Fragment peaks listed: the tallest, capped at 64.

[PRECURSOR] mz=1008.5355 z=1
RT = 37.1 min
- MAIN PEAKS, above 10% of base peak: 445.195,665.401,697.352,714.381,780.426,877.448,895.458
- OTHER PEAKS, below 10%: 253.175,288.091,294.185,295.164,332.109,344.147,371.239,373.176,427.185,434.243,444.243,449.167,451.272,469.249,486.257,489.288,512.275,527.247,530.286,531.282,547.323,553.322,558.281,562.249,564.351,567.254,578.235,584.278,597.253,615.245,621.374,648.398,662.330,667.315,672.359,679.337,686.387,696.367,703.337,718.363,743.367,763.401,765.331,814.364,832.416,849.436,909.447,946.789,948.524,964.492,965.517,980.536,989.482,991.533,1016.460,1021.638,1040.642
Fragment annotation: 295.164 (y2), 451.272 (y3), 564.351 (y4), 665.401 (y5), 780.426 (y6), 895.458 (y7), 344.147 (b3), 445.195 (b4), 558.281 (b5), 714.381 (b6), 877.448 (b7), 547.323 (y4-NH3), 763.401 (y6-NH3), 427.185 (b4-H2O), 696.367 (b6-H2O), 697.352 (b6-NH3), 530.286 (a5), 686.387 (a6), 332.109 (internal DDT), 371.239 (internal TIR)
Assignment: IDDTIRYL [99%]
Modified residues: none; Formula: C45H73N11O15; Theoretical neutral mass: 1007.5288 Da; Error: -0.5 ppm; Organism: Homo sapiens

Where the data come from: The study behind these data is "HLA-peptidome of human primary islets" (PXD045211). This sample is of Homo sapiens origin. Recorded for this sample: material: pancreatic islets; clinical group: non-diabetic donor; treatment: none (untreated); extract: HLA class I-bound peptides (W6/32 immunoprecipitation). Digestion protocol: none (no protease). The mass spectrometer was timsTOF SCP.